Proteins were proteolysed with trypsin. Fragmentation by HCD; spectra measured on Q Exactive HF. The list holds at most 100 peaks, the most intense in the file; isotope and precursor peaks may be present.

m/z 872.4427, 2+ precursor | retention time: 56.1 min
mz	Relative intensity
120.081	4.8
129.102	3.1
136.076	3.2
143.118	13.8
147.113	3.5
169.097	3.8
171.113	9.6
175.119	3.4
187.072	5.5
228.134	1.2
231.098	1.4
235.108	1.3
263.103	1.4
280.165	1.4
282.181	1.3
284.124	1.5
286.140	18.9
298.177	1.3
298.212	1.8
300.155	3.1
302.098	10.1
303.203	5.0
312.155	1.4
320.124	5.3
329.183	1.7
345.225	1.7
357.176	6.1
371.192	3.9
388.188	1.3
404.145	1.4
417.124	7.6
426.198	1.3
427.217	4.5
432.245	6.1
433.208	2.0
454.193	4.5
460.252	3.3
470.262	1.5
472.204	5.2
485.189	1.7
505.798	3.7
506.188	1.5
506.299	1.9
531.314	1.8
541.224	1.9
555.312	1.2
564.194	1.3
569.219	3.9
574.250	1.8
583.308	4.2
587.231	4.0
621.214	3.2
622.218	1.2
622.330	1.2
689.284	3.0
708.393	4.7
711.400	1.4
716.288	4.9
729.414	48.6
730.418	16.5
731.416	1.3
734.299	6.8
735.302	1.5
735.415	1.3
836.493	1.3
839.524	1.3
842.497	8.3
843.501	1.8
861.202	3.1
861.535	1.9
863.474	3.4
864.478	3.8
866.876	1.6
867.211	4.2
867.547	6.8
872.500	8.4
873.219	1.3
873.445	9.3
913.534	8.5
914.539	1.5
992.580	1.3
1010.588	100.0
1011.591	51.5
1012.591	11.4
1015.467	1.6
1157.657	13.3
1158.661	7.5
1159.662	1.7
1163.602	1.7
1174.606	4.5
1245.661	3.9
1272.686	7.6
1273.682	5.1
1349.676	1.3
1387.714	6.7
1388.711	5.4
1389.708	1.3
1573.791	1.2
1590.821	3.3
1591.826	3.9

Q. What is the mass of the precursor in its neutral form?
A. From (m/z − 1.00728) × 2 we get 1742.871 Da.

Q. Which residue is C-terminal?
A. K, lysine.

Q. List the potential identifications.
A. GLDADDFPALPTVEGVK
Estimated confidence: very strong, 99%

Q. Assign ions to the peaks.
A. imm F = 120.081; y1-H2O+ = 129.102; a2+ = 143.118; y1+ = 147.113; internal PA = 169.097; b2+ = 171.113; internal DA = 187.072; internal DF-CO = 235.108; internal DF = 263.103; internal PTV-H2O = 280.165; internal PAL = 282.181; b3+ = 286.140; internal PTV = 298.177; internal LDA = 300.155; internal DAD = 302.098; y3+ = 303.203; a4+ = 329.183; b4+ = 357.176; internal DADD = 417.124; internal PTVE = 427.217; y4+ = 432.245; b5-H2O+ = 454.193; b5+ = 472.204; y10++ = 505.798; y10++ M+1 = 506.299; y5+ = 531.314; b6-H2O+ = 569.219; internal PTVEGV = 583.308; b6+ = 587.231; y7-H2O+ = 711.400; b7-H2O+ = 716.288; y7+ = 729.414; y7+ M+1 = 730.418; y7+ M+2 = 731.416; b7+ = 734.299; b7+ M+1 = 735.302; y8+ = 842.497; y8+ M+1 = 843.501; y9+ = 913.534; y9+ M+1 = 914.539; y10-H2O+ = 992.580; y10+ = 1010.588; y10+ M+1 = 1011.591; y10+ M+2 = 1012.591; b10+ = 1015.467; y11+ = 1157.657; y11+ M+1 = 1158.661; y11+ M+2 = 1159.662; y12+ = 1272.686; y12+ M+1 = 1273.682; y13+ = 1387.714; y13+ M+1 = 1388.711; y13+ M+2 = 1389.708

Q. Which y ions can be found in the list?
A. y1, y3, y4, y5, y7, y8, y9, y10, y11, y12 and y13.

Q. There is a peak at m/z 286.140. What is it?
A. m/z 286.140: b3+, the first 3 residues (GLD), charge 1+.